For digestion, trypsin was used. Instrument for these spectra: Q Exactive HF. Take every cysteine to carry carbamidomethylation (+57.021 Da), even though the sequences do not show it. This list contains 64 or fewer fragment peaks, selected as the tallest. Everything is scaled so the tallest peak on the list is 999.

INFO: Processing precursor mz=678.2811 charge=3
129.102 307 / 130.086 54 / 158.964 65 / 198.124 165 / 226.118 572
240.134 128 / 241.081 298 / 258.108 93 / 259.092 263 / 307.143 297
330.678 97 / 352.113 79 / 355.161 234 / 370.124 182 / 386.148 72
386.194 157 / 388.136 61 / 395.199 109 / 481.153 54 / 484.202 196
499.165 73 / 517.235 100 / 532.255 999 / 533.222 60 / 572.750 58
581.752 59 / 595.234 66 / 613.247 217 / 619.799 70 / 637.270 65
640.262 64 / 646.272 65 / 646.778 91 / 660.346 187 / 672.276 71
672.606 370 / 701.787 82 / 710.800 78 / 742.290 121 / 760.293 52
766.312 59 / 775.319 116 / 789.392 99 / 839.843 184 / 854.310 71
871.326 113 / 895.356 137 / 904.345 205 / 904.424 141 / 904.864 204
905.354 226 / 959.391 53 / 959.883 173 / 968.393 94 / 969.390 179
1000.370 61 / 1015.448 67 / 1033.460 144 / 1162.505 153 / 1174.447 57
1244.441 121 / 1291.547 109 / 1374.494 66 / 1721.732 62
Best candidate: PQEEEEEEEDEKPQCK, very strong
Modified residues: only the fixed ones
Precursor error: -0.0 ppm
Annotation: 532.255: y4 | 226.118: b2 | 672.606: prec-NH3³⁺ | 129.102: y1-H2O | 241.081: int(EE-H2O) | 307.143: y2 | 259.092: int(EE) | 355.161: b3 | 613.247: b5 | 484.202: b4 | 660.346: y5 | 839.843: y13²⁺ | 370.124: int(EEE-H2O) | 959.883: y15-NH3²⁺ | 198.124: a2 | 386.194: y6-H2O²⁺ | 1162.505: y9 | 1033.460: y8 | 904.424: y7 | 895.356: y14-H2O²⁺ | 1244.441: b10 | 742.290: b6 | 775.319: y12²⁺ | 871.326: b7 | 1291.547: y10 | 395.199: y6²⁺ | 517.235: y8²⁺ | 789.392: y6 | 330.678: y5²⁺ | 968.393: y15²⁺ | 258.108: int(QE) | 646.778: y10²⁺ M+1 | 701.787: y11-H2O²⁺ | 710.800: y11²⁺ | 386.148: int(PQC) | 854.310: b7-NH3 | 672.276: prec-H2O³⁺ | 1015.448: y8-H2O | 595.234: b5-H2O | 637.270: y10-H2O²⁺ | 646.272: y10²⁺ | 388.136: int(EEE) | 1000.370: b8 | 766.312: y12-H2O²⁺ | 581.752: y9²⁺ | 572.750: y9-H2O²⁺ | 130.086: y1-NH3 | 959.391: y15-H2O²⁺